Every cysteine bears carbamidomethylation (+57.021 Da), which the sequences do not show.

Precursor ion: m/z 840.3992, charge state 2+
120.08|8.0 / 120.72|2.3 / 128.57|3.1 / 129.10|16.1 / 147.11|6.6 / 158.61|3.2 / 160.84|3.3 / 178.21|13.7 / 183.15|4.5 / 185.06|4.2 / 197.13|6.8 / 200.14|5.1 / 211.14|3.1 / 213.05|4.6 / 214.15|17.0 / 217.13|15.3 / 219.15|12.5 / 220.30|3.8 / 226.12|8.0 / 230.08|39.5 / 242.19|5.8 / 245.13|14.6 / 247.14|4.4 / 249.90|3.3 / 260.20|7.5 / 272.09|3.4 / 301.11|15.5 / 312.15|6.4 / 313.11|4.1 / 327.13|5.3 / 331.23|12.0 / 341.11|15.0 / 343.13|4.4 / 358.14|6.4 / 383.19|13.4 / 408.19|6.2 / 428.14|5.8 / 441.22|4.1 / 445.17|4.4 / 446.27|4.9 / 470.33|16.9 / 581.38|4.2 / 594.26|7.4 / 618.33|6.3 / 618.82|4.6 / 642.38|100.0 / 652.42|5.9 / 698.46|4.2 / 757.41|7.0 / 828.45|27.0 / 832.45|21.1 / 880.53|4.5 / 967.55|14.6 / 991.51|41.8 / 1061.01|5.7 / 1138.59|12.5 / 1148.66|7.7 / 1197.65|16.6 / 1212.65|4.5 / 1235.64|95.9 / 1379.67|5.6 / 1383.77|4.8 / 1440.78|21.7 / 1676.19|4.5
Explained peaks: 147.11 [y1], 260.20 [y2], 331.23 [y3], 446.27 [y4], 642.38 [y6], 757.41 [y7], 828.45 [y8], 991.51 [y9], 1138.59 [y10], 1235.64 [y11], 618.33 [y11++], 1379.67 [y13], 230.08 [b2], 301.11 [b3], 358.14 [b4], 445.17 [b5], 129.10 [y1-H2O], 242.19 [y2-H2O], 213.05 [b2-NH3], 341.11 [b4-NH3], 428.14 [b5-NH3], 197.13 [internal-PV], 217.13 [internal-PF-CO], 245.13 [internal-PF], 312.15 [internal-DPV], 383.19 [internal-ADPV], 408.19 [internal-PFY], 594.26 [internal-PFYAD], 120.08 [imm F]
What it could be:
1. DNAGSPFYADPVDALK: 99%
Intensity explained: 67%; Cleavages seen: 13 of 15; Neutral mass: 1678.784 Da

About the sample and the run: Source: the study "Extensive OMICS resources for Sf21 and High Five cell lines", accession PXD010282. The study covers Spodoptera frugiperda and Trichoplusia ni. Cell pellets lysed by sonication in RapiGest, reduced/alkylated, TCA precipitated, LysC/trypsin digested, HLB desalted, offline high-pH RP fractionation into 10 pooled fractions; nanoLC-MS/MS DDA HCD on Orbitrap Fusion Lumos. Experimental condition: strain: High Five; material: cells; extract: tryptic peptides, high pH reversed-phase prefractionated; method: MaxQuant Andromeda peak list, HCD FTMS. The protease here was trypsin. Note that fragments of known charge are reported as if singly charged.